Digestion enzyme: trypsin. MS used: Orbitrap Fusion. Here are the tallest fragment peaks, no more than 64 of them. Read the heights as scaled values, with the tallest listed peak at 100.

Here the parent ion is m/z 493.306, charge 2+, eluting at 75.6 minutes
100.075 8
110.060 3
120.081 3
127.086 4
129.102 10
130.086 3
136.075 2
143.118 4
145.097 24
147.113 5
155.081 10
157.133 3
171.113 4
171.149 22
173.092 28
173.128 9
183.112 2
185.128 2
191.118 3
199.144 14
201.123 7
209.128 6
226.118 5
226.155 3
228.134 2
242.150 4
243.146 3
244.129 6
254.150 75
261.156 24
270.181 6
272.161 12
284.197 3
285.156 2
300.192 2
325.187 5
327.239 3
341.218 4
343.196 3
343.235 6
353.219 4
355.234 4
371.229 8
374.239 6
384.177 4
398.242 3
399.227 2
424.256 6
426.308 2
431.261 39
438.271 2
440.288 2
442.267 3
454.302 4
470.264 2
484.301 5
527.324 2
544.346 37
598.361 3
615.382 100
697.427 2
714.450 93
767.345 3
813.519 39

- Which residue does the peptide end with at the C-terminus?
  The residue is lysine (K).

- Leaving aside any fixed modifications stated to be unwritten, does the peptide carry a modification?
  No, nothing to report.

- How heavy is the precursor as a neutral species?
  M = (m/z − 1.00728) × 2 = 984.597 Da.

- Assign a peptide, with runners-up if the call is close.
  ATVVALGLNK 0.99

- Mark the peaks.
  147.11 y1+ | 261.16 y2+ | 374.24 y3+ | 431.26 y4+ | 544.35 y5+ | 615.38 y6+ | 714.45 y7+ | 813.52 y8+ | 173.09 b2+ | 272.16 b3+ | 371.23 b4+ | 442.27 b5+ | 129.10 y1-H2O+ | 130.09 y1-NH3+ | 243.15 y2-H2O+ | 244.13 y2-NH3+ | 527.32 y5-NH3+ | 598.36 y6-NH3+ | 697.43 y7-NH3+ | 155.08 b2-H2O+ | 254.15 b3-H2O+ | 353.22 b4-H2O+ | 424.26 b5-H2O+ | 145.10 a2+ | 343.24 a4+ | 484.30 precursor-H2O++ | 143.12 int VA-CO | 157.13 int AL-CO | 171.11 int VA | 171.15 int VV-CO | 173.13 int TV-CO | 183.11 int TV-H2O | 185.13 int AL | 199.14 int VV | 201.12 int TV | 228.13 int LN | 242.15 int ALG | 270.18 int VVA | 284.20 int VAL | 285.16 int GLN | 300.19 int TVV | 341.22 int VALG | 355.23 int ALGL | 398.24 int LGLN

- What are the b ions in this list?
  b2, b3, b4 and b5.